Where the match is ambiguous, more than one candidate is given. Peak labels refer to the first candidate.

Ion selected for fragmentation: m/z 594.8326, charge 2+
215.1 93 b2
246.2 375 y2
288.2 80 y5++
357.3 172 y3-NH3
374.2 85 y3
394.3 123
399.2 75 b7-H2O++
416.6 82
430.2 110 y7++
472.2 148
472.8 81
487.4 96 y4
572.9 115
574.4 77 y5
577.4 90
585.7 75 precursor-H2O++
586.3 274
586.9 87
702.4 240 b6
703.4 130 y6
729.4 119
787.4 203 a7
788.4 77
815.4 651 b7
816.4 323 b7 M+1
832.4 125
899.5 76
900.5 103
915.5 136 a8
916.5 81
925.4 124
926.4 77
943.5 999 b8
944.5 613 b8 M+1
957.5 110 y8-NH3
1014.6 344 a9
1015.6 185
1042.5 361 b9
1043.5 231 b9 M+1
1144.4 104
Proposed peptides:
- TLDRESIQVK - 0.99
Elemental formula: C50H89N15O18
Calculated mass: 1187.6510 Da
Mass error: -0.3 ppm
Share of listed intensity explained: 73%
Backbone bonds with an ion: 8 of 9
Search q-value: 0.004
Precursor neutral mass: 1187.651 Da
Order not shown by the fragments: T1-L2

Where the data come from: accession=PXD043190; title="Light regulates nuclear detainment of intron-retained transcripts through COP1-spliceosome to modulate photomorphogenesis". This one is from Arabidopsis thaliana. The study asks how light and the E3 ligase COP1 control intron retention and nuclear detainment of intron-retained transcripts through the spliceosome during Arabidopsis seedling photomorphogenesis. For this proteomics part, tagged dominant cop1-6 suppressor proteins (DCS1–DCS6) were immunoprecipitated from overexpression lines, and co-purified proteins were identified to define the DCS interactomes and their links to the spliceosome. Recorded for this sample: genotype: DCS5 overexpression (YFP tag); treatment: immunoprecipitation bait DCS5 (YFP tag). The protease here was trypsin. The fragmentation method was HCD, and the measurements were made on Orbitrap Fusion. Fragment masses are of low resolution, good to about 0.5 m/z.